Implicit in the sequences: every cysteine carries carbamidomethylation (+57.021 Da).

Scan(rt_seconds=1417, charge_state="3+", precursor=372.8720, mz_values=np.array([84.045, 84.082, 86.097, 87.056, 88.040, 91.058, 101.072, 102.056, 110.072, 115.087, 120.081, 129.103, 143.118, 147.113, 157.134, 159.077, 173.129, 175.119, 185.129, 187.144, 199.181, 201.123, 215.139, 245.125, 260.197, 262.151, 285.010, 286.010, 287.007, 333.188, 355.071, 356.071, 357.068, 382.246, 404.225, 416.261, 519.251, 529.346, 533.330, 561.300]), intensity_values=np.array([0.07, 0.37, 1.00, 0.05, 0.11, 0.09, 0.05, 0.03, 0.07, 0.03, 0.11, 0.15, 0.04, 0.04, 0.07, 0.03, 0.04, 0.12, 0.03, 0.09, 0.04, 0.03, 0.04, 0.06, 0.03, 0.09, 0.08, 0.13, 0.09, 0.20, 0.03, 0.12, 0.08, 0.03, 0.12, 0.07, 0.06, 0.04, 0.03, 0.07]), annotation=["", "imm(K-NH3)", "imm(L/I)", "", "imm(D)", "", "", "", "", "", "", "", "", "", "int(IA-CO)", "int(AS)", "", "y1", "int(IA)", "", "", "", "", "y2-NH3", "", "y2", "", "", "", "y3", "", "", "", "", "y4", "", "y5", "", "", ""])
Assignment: KIADGLDAASR
Assignment confidence: confident
Formula: C46H81N15O17
Precursor mass error: +0.6 ppm
Intensity explained: 56%
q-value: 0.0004
Observed mass: 1115.594 Da
Residues whose order the peaks leave open: K1-L6

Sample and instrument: The protease here was trypsin. Mass spectrometer Q Exactive HF, fragmentation HCD.